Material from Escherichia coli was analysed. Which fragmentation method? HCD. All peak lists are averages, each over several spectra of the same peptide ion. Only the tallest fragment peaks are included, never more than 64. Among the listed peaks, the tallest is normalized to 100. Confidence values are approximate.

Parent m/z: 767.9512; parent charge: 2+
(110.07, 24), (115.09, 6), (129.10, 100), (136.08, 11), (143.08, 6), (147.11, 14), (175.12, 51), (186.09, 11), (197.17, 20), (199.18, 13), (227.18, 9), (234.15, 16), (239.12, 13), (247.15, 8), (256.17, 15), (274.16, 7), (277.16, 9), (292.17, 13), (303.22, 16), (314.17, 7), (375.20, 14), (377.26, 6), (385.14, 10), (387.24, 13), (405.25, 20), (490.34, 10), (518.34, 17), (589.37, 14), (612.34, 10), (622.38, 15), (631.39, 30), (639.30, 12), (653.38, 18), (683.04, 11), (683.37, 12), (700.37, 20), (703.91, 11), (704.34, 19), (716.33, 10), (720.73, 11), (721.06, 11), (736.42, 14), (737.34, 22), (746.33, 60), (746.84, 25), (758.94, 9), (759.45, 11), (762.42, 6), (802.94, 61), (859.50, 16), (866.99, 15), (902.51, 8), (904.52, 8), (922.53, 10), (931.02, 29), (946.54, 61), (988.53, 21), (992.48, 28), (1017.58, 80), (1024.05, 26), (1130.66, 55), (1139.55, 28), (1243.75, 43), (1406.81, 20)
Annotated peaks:
175.12,y1
303.22,y2
631.39,y5
859.50,y7
946.54,y8
1017.58,y9
1130.66,y10
1243.75,y11
622.38,y11^2+
1406.81,y12
703.91,y12^2+
292.17,b2
405.25,b3
518.34,b4
589.37,b5
904.52,b8
274.16,b2-18
387.24,b3-18
377.26,a3
490.34,a4
759.45,prec-17^2+
136.08,Imm-Y
Interpretation: KYLLASLDQSLKR (confidence 99%)
PTMs: none
Calculated monoisotopic mass: 1533.8879 Da
Bonds covered: 9 of 12
Protein: L-glyceraldehyde 3-phosphate reductase (gpr, Q46851)
Stretches of unproven order: L7-D8, Q9-L11